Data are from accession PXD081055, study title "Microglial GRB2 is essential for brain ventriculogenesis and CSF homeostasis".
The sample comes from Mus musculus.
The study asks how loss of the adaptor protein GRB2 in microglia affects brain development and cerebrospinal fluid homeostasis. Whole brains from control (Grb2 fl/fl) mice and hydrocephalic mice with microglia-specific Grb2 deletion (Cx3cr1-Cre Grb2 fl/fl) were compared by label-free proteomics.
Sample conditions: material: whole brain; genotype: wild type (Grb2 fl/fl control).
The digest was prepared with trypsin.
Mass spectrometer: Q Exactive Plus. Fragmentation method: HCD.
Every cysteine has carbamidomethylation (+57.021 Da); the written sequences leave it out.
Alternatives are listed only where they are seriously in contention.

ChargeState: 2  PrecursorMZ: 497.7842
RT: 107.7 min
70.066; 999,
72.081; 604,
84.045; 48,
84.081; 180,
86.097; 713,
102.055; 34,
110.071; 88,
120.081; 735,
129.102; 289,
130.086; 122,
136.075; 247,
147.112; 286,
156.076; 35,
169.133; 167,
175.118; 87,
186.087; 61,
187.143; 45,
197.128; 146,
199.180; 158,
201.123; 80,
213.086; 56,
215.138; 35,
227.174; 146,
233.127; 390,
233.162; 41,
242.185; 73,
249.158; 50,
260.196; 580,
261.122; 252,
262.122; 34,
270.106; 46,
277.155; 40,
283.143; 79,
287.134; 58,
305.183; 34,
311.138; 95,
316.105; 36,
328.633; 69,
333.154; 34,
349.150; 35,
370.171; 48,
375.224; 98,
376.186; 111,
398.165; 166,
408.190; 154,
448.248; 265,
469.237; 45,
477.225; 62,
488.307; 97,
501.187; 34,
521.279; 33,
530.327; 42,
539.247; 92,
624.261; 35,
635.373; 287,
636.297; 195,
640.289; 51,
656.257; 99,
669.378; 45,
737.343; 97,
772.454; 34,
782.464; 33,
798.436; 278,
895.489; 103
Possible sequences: {"VPYFIDLK": "confident"}
Molecular formula: C50H75N9O12
Monoisotopic mass: 993.5535 Da
Bonds covered: 7 of 7
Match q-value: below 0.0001
From protein: Lysophosphatidylserine lipase ABHD12 (Abhd12, Q99LR1)
Position in protein: 108-115
Species: Mus musculus
Observed mass: 993.554 Da
Ion assignments: 70.066 [immonium P]; 72.081 [immonium V]; 84.081 [immonium K-NH3]; 86.097 [immonium L/I]; 120.081 [immonium F]; 129.102 [y1-H2O]; 130.086 [y1-NH3]; 136.075 [immonium Y]; 147.112 [y1]; 169.133 [a2]; 197.128 [b2]; 233.127 [int(PY-CO)]; 242.185 [y2-H2O]; 260.196 [y2]; 261.122 [int(PY)]; 283.143 [int(YF-CO)]; 311.138 [int(YF)]; 375.224 [y3]; 376.186 [int(FID)]; 408.190 [int(PYF)]; 448.248 [y7(2+)]; 488.307 [y4]; 539.247 [int(YFID)]; 635.373 [y5]; 636.297 [int(PYFID)]; 798.436 [y6]; 895.489 [y7]
Further peaks fit a co-eluting peptide: IYANFFPYGDASK/3 at m/z 498.24, with 277.155 [b2]; 305.183 [y3]; 477.225 [y5]; 640.289 [y6]; 737.343 [y7]